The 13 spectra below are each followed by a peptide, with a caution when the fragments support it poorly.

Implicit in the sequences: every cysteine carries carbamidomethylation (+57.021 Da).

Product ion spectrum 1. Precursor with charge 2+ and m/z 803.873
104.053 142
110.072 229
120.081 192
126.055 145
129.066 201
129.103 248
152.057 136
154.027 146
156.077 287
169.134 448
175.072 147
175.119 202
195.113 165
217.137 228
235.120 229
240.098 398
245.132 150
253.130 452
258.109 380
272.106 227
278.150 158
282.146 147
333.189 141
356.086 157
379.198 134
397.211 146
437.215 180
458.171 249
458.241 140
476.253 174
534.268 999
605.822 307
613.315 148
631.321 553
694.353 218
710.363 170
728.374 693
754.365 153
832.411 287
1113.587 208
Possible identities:
1) TNT[Phospho]PPALGAGGMVNAR | 35%
2) T[Phospho]NTPPALGAGGMVNAR | 20%
3) GGERYGGSGRGGPDER | 10%
Interpreted peaks (first sequence):
y13^2	605.822
y9	832.411
y12	1113.587
y1	175.119
immonium M	104.053

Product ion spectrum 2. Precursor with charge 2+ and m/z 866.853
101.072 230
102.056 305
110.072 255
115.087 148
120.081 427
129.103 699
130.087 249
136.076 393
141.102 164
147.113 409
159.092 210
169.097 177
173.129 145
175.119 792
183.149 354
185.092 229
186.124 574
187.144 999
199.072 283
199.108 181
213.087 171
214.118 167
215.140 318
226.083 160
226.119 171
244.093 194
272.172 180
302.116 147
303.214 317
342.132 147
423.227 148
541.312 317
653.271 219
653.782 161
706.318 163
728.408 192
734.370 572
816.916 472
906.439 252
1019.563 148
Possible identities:
1) QSSES[Phospho]DISLWETDR | 25%
2) TLDPLS[Phospho]DDDEEFEK | 10%
3) QSS[Phospho]ESDISLWETDR | 5%
Interpreted peaks (first sequence):
y1	175.119
immonium E	102.056
b2-NH3	199.072
y7	906.439
a1	101.072
immonium W	159.092
y5	706.318

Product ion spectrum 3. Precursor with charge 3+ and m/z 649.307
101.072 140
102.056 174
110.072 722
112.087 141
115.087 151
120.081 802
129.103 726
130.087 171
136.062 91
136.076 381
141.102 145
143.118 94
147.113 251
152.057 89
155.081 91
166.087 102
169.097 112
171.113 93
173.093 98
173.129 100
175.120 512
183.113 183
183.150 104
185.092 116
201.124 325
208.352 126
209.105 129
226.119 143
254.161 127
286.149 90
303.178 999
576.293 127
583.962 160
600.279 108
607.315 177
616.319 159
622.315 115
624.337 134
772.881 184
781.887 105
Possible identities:
1) TTDGRS[Phospho]PTAIGRPHDQR picked at isotope +1 | 35%
2) TT[Phospho]DGRSPTAIGRPHDQR picked at isotope +1 | 20%
3) T[Phospho]TDGRSPTAIGRPHDQR picked at isotope +1 | 5%
Interpreted peaks (first sequence):
y2	303.178
immonium H	110.072
y1	175.120
b15-H3PO4^2	772.881
parent-H3PO4^3	616.319
immonium R-NH3	112.087
immonium Q	101.072
y11^2	624.337
b2-H2O	185.092
b6-H3PO4	600.279
y2-NH3	286.149

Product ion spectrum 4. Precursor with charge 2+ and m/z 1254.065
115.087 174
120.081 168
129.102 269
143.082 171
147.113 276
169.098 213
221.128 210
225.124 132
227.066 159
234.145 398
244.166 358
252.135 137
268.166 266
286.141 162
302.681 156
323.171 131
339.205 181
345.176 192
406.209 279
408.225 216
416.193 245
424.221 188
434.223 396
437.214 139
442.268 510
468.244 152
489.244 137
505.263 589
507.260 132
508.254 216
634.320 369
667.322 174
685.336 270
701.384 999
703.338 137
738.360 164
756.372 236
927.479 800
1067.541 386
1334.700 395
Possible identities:
1) TFGGASSLATT[Phospho]PAVGT[Phospho]PEPVAAESK picked at isotope +1 | 50%
2) TFGGASSLAT[Phospho]TPAVGT[Phospho]PEPVAAESK picked at isotope +1 | 10%
3) TFGGASS[Phospho]LATTPAVGT[Phospho]PEPVAAESK picked at isotope +1 | 10%
4) T[Phospho]FGGASSLATTPAVGT[Phospho]PEPVAAESK picked at isotope +1 | 10%
Interpreted peaks (first sequence):
y7	701.384
y9	927.479
y5	505.263
y2	234.145
y4	434.223
y14-H3PO4	1334.700
y11-H3PO4	1067.541
y1	147.113
y1-H2O	129.102
PAV internal	268.166
b5-H2O	416.193
PA internal	169.098
a2	221.128
y3-H2O	345.176
PVAA internal	339.205
AA-CO internal	115.087
AA internal	143.082
immonium F	120.081
PVAAE internal	468.244
b8-H2O	703.338

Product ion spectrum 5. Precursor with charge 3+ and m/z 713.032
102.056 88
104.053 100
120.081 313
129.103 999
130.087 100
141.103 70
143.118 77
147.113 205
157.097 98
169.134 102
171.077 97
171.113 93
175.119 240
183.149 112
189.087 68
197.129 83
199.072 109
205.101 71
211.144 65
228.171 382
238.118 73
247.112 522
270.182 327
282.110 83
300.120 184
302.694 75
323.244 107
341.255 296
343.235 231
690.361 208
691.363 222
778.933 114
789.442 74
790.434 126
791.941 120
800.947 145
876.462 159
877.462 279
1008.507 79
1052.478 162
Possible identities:
1) KAAQTTKPS[Phospho]NGIEGAVENLK picked at isotope +1 | 25%
2) KAAQTT[Phospho]KPSNGIEGAVENLK picked at isotope +1 | 10%
3) KAAQT[Phospho]TKPSNGIEGAVENLK picked at isotope +1 | 5%
Interpreted peaks (first sequence):
y1-H2O	129.103
y1	147.113
y1-NH3	130.087
immonium E	102.056

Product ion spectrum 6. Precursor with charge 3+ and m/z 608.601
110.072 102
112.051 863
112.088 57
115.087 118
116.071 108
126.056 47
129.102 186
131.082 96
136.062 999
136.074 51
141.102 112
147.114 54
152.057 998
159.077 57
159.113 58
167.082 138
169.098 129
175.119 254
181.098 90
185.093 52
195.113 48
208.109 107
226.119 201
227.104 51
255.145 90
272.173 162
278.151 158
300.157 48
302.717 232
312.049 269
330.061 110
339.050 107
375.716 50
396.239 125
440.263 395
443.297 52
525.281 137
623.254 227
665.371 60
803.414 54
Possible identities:
1) GRS[Phospho]IEPPSSS[Phospho]PQPAPR picked at isotope +1 | 70%
2) GRS[Phospho]IEPPSS[Phospho]SPQPAPR picked at isotope +1 | 10%
3) GRS[Phospho]IEPPS[Phospho]SSPQPAPR picked at isotope +1 | 10%
Interpreted peaks (first sequence):
y4	440.263
y1	175.119
b5	623.254
y2	272.173
b5-H3PO4	525.281
b4-H3PO4	396.239
y2-NH3	255.145
y6	665.371
immonium R-NH3	112.088

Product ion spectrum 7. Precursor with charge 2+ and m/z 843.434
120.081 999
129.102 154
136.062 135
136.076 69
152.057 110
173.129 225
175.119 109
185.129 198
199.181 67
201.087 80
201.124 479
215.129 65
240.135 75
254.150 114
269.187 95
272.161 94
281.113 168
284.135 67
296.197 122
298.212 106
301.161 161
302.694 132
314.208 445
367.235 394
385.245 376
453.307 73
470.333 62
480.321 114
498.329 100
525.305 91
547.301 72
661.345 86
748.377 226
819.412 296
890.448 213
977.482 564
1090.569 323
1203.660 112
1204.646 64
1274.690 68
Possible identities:
1) SLIALLSAASNFVGS[Phospho]R | 99%
Interpreted peaks:
immonium F	120.081
y10-H3PO4	977.482
b2	201.124
b3	314.208
b4-H2O	367.235
b4	385.245
y11-H3PO4	1090.569
y8-H3PO4	819.412
y7-H3PO4	748.377
a2	173.129
y9-H3PO4	890.448
IA internal	185.129
y3-H3PO4	301.161
b3-H2O	296.197
b5-H2O	480.321
LSA-H2O internal	254.150
y12-H3PO4	1203.660
y1	175.119
LIA internal	298.212
b5	498.329
LSA internal	272.161
y6-H3PO4	661.345
y5-H3PO4	547.301
y13-H3PO4	1274.690
a5	470.333

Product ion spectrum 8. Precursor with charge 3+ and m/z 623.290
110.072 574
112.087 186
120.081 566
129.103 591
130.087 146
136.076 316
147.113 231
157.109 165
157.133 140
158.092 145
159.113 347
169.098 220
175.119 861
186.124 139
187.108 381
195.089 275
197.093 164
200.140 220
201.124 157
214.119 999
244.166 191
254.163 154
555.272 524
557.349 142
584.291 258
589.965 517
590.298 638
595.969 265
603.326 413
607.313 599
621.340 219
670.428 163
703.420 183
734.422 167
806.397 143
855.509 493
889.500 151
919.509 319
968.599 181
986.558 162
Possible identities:
1) RPSMT[Phospho]PPRMEPPYAR picked at isotope +2 | 75%
2) RPS[Phospho]MTPPRMEPPYAR picked at isotope +2 | 15%
Interpreted peaks (first sequence):
y1	175.119
parent-H3PO4^3 M+1	590.298
y10^2	607.313
b5-H3PO4	555.272
parent-H3PO4^3	589.965
y5	603.326
immonium Y	136.076
immonium R-NH3	112.087
y1-H2O	157.109
b2	254.163
y1-NH3	158.092
y14-H3PO4^2	806.397

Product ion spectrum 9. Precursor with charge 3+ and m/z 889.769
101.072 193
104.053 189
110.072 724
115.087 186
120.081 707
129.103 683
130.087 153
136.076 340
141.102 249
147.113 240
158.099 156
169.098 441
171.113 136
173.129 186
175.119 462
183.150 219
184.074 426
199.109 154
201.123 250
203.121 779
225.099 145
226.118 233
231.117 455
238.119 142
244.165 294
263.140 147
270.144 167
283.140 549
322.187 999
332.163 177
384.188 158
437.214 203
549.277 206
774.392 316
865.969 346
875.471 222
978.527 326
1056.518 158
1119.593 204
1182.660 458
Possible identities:
1) MVTPANPQPPRES[Phospho]PPLPILDDFR | 90%
Interpreted peaks:
y2	322.187
a2	203.121
immonium F	120.081
PAN internal	283.140
y1	175.119
y10	1182.660
b2	231.117
PA internal	169.098
y15-H3PO4^2	865.969
y17-H3PO4^2	978.527
VT internal	201.123
PA-CO internal	141.102
PQ internal	226.118
y7	875.471
y20-H3PO4^2	1119.593
y3	437.214
immonium Q	101.072
immonium M	104.053
VT-CO internal	173.129
b3	332.163
TPA internal	270.144
TPAN internal	384.188
TP internal	199.109
TP-CO internal	171.113

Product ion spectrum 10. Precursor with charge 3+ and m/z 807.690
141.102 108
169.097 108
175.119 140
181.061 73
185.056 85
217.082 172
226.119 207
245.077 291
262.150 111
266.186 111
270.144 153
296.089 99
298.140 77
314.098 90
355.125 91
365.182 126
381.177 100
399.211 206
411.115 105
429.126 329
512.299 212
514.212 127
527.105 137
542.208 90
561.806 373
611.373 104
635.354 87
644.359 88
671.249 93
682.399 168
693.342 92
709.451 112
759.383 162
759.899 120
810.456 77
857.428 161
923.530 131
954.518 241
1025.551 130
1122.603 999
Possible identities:
1) DES[Phospho]DIEAGDSSLPAGSQAVIHSR | 90%
Interpreted peaks:
y11	1122.603
y11^2	561.806
b4-H3PO4	429.126
b2	245.077
y9	954.518
y4	512.299
PAG internal	226.119
y3	399.211
a2	217.082
y6	682.399
y1	175.119
b4	527.105
y10	1025.551
y2	262.150
PA internal	169.097
PA-CO internal	141.102
y5	611.373
b6-H3PO4	671.249
b5-H3PO4	542.208
b3-H3PO4	314.098
y7	810.456

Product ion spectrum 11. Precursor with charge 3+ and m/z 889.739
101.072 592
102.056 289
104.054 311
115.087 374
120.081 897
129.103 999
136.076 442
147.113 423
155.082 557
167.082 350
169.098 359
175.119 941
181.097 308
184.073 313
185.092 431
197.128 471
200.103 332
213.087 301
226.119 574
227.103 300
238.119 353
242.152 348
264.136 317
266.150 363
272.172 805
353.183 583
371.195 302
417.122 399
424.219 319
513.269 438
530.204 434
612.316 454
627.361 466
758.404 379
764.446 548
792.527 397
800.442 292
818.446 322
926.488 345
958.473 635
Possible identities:
1) MPPAAFASTS[Phospho]PFTGPPAPGPSPYANR picked at isotope +1 | 35%
2) MPPAAFAS[Phospho]TSPFTGPPAPGPSPYANR picked at isotope +1 | 10%
3) MPPAAFAST[Phospho]SPFTGPPAPGPSPYANR picked at isotope +1 | 5%
4) MPPAAFASTSPFT[Phospho]GPPAPGPSPYANR picked at isotope +1 | 5%
Interpreted peaks (first sequence):
y1	175.119
immonium F	120.081
y9	958.473
TGPP internal	353.183
APG internal	226.119
y12^2	612.316
immonium Y	136.076
PPA internal	266.150
immonium M	104.054

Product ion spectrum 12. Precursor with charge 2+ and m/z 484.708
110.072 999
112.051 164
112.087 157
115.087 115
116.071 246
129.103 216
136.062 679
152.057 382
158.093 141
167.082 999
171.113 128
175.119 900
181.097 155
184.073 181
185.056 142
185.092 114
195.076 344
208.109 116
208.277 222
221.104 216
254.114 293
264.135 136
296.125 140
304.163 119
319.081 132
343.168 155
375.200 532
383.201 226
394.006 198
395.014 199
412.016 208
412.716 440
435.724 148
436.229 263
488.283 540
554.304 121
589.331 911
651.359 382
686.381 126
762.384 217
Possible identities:
1) DS[Phospho]PTLAER | 99%
Interpreted peaks:
y5	589.331
y1	175.119
y4	488.283
y3	375.200
immonium R-NH3	112.087
parent-H3PO4^2	435.724
b2-H3PO4	185.056
y1-NH3	158.093
y6	686.381
y2	304.163

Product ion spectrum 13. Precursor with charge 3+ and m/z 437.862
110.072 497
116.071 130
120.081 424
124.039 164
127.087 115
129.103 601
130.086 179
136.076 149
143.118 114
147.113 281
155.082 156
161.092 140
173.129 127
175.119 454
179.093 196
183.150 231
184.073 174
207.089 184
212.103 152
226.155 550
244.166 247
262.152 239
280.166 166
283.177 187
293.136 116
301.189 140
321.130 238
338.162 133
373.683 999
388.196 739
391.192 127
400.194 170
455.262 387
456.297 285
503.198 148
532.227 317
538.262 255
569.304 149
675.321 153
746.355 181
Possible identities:
1) TSS[Phospho]PLAHFESR | 50%
2) TS[Phospho]SPLAHFESR | 35%
3) T[Phospho]SSPLAHFESR | 15%
Interpreted peaks (first sequence):
y6^2	373.683
immonium H	110.072
y1	175.119
immonium F	120.081
y4	538.262
y2	262.152
y6	746.355
y5	675.321
a2	161.092
y5^2	338.162
y3	391.192

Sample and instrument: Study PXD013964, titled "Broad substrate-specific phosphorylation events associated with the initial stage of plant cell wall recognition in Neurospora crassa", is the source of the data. Sample from Neurospora crassa. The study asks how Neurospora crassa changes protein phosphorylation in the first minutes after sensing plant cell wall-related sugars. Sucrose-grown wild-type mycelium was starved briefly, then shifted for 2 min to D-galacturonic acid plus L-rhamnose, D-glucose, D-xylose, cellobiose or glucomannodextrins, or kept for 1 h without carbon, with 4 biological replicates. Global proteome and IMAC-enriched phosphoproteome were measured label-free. Digestion was done with trypsin. Tandem mass spectra were obtained on Q Exactive.